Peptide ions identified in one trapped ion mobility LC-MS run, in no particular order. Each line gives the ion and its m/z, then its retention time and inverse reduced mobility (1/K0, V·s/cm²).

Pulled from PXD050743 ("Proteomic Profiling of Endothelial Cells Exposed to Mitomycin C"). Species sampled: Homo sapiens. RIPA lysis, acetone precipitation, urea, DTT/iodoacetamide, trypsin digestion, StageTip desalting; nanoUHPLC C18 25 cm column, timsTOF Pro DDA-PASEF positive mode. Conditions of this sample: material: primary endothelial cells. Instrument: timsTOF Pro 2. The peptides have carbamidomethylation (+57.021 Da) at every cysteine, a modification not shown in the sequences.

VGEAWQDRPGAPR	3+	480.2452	13.4	0.821
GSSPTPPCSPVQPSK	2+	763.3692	14.1	0.998
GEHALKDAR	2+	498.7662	4.5	0.832
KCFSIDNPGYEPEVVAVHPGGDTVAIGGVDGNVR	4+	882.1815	42.5	1.123
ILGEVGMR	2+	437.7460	20.4	0.792
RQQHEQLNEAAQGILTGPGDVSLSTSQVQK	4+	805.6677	34.8	1.073
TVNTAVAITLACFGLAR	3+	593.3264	59.9	0.918
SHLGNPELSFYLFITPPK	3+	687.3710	58.4	0.976
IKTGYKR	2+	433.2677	5.2	0.776
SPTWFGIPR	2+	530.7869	42.0	0.863
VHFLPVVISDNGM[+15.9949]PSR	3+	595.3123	38.7	0.858
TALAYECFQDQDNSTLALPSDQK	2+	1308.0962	39.9	1.309
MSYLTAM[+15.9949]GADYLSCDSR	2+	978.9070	34.0	1.152
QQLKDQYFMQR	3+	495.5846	18.2	0.843
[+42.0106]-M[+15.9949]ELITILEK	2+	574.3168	60.2	0.913